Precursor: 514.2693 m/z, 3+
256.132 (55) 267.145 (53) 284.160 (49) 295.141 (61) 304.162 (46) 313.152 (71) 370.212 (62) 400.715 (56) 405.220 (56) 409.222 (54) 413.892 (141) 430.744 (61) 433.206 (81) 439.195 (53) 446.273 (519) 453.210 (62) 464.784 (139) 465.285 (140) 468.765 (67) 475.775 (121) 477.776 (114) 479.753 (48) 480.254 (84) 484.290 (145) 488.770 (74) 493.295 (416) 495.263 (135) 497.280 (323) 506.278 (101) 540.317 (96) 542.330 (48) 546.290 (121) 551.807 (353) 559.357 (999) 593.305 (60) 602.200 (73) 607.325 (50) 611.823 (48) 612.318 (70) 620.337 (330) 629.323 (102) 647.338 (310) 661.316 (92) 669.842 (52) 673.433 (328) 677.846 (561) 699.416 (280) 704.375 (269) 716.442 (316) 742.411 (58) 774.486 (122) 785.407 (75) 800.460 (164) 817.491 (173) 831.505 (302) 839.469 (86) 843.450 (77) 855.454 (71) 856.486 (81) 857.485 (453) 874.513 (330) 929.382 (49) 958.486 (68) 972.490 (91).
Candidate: SVDHLERPTSFPR (99%)
Mods: none; Formula: C67H105N21O21; Share of listed intensity explained: 24%; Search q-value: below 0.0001; Protein match: Protein FAM171A1 (FAM171A1, Q5VUB5); Stretches of unproven order: S1-V2, S10-R13
Annotation:
256.132 (55) [?] 267.145 (53) [?] 284.160 (49) [?] 295.141 (61) [?] 304.162 (46) [y(5)++] 313.152 (71) [?] 370.212 (62) [?] 400.715 (56) [?] 405.220 (56) [?] 409.222 (54) [?] 413.892 (141) [y(10)+++] 430.744 (61) [y(7)++] 433.206 (81) [internal PTSF] 439.195 (53) [b(4)+] 446.273 (519) [?] 453.210 (62) [?] 464.784 (139) [?] 465.285 (140) [?] 468.765 (67) [?] 475.775 (121) [?] 477.776 (114) [?] 479.753 (48) [?] 480.254 (84) [?] 484.290 (145) [?] 488.770 (74) [?] 493.295 (416) [?] 495.263 (135) [y(8)++] 497.280 (323) [?] 506.278 (101) [y(4)+] 540.317 (96) [?] 542.330 (48) [?] 546.290 (121) [?] 551.807 (353) [y(9)++] 559.357 (999) [?] 593.305 (60) [?] 602.200 (73) [?] 607.325 (50) [y(5)+] 611.823 (48) [y(10)-NH3++] 612.318 (70) [?] 620.337 (330) [y(10)++] 629.323 (102) [?] 647.338 (310) [?] 661.316 (92) [?] 669.842 (52) [?] 673.433 (328) [?] 677.846 (561) [y(11)++] 699.416 (280) [?] 704.375 (269) [y(6)+] 716.442 (316) [?] 742.411 (58) [?] 774.486 (122) [?] 785.407 (75) [?] 800.460 (164) [?] 817.491 (173) [?] 831.505 (302) [?] 839.469 (86) [?] 843.450 (77) [y(7)-NH3+] 855.454 (71) [?] 856.486 (81) [?] 857.485 (453) [?] 874.513 (330) [?] 929.382 (49) [?] 958.486 (68) [?] 972.490 (91) [y(8)-NH3+].

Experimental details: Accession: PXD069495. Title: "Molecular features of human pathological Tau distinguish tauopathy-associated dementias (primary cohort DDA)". The sample analysed here came from Homo sapiens. Conditions of this sample: material: cerebral cortex; clinical group: chronic traumatic encephalopathy; extract: sarkosyl-insoluble fraction. For digestion, trypsin was used. Acquired on timsTOF Pro.